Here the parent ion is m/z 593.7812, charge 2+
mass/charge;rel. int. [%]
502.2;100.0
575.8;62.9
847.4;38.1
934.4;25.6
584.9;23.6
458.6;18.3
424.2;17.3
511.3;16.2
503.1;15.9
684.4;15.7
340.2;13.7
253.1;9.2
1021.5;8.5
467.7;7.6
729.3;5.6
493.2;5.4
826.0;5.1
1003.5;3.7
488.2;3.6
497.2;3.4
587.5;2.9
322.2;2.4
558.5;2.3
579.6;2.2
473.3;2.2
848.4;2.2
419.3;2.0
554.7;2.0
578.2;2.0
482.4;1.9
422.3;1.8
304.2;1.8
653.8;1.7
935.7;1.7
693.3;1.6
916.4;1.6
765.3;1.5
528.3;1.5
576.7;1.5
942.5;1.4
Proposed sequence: (tmt)-NNPEYSSF [0.99]
PTMs: a TMT 6/10/11-plex tag on the N-terminus
Formula: C50[13C]4H76N11[15N]O18
Matched intensity: 34%
From protein: V-type proton ATPase 16 kDa proteolipid subunit c (Atp6v0c, P63081)
Position in protein: 6-13
Observed mass: 1185.548 Da
What each peak is: 253.1 is y2, 322.2 is y3-H2O, 340.2 is y3, 584.9 is precursor-H2O²⁺, 684.4 is b4, 729.3 is y6, 847.4 is b5, 848.4 is b5 iso1, 916.4 is b6-H2O, 934.4 is b6, 1003.5 is b7-H2O, 1021.5 is b7

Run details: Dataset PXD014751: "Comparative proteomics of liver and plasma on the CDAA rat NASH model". The sample analysed here came from Rattus norvegicus. Conditions of this sample: strain: Han Wistar (RjHan:WI); time: 12 weeks on diet; diet: CDAA and CSAA animals mixed in one TMT plex. Enzyme used for proteolysis: trypsin. Fragment spectra were generated by CID and measured on Orbitrap Fusion Lumos. The fragment scans are low resolution (about ±0.5 m/z).